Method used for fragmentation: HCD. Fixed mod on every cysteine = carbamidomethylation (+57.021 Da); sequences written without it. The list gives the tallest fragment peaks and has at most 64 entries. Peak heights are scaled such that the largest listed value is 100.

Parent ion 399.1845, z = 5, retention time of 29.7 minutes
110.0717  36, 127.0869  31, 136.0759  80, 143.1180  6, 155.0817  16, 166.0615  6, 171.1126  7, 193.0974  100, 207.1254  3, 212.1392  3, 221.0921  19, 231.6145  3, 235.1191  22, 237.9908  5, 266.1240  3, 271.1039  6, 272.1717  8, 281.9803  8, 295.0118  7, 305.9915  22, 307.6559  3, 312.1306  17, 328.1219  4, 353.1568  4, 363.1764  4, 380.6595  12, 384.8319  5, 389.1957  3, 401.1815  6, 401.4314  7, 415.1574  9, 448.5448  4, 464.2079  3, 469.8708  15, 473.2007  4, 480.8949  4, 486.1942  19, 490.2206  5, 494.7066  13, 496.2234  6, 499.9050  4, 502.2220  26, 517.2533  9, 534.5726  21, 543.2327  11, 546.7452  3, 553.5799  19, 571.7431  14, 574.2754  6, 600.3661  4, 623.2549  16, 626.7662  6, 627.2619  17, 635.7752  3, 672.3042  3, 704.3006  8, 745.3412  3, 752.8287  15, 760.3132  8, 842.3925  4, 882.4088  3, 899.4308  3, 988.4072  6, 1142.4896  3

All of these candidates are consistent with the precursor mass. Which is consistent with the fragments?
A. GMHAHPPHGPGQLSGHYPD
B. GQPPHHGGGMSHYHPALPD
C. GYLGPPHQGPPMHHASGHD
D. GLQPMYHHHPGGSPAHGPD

GYLGPPHQGPPMHHASGHD, listed as C. How many b and y ions does each candidate match? 0 for A, 1 for B, 21 for C and 2 for D.

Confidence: 0.99
Fragment matches: 193.10: a2, 136.08: imm(Y), 110.07: imm(H), 127.09: GP-28 internal, 502.22: y14(3+), 235.12: PH internal, 534.57: y15(3+), 553.58: y16(3+), 486.19: y5, 221.09: b2, 312.13: y6(2+), 627.26: y12-17(2+), 155.08: GP internal, 623.25: y6, 752.83: y14(2+), 469.87: y13(3+), 571.74: y11(2+), 494.71: y9(2+), 380.66: y7(2+), 543.23: y10(2+), 415.16: y4, 517.25: PPHQG internal, 760.31: y7, 704.30: y13(2+), 171.11: LG internal, 271.10: y2, 988.41: y9, 143.12: LG-28 internal, 626.77: y12-18(2+), 363.18: PHQ internal, 353.16: HASG internal, 328.12: y3, 207.13: PH-28 internal, 389.20: GPPH internal, 635.78: y12(2+), 266.12: HQ internal, 1142.49: y11, 745.34: b14-17(2+)